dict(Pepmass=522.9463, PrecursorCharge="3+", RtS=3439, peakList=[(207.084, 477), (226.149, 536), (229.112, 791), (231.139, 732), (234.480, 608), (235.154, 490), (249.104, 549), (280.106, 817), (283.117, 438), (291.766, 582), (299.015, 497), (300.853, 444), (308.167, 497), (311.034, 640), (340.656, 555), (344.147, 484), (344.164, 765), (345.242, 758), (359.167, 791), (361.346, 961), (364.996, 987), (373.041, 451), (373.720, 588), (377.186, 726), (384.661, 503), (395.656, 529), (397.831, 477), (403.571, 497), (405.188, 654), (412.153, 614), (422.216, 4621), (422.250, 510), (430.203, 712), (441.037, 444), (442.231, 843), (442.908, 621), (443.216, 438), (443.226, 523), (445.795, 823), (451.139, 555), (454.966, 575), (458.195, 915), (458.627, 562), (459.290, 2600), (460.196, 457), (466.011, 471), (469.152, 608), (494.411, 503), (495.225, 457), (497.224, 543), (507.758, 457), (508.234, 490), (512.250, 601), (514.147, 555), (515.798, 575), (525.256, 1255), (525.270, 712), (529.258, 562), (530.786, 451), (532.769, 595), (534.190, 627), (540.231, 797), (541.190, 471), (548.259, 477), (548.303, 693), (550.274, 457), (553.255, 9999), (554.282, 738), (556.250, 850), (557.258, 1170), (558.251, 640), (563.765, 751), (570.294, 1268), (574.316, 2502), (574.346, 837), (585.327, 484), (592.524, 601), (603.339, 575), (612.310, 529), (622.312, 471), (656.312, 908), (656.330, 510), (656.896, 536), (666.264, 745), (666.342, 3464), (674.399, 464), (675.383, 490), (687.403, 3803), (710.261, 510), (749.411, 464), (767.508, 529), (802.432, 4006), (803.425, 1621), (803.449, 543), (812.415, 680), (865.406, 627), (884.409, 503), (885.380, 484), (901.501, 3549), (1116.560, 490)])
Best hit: (cam)-LHNMIVDLDNVVK
How sure: 0.70
Measured neutral mass: 1565.817 Da
Assigned peaks: y4 (459.29) | y5 (574.32) | y6 (687.40) | y7 (802.43) | y8 (901.50) | b2 (308.17) | b3 (422.22) | b4 (553.26) | b5 (666.34) | b3-NH3 (405.19) | int DLD (344.15) | int LDNV (442.23) | int VDLD (443.22)

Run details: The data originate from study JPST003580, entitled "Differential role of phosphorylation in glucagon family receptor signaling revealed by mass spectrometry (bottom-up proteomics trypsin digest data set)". Sample source (organism): Homo sapiens. Digestion protease: trypsin.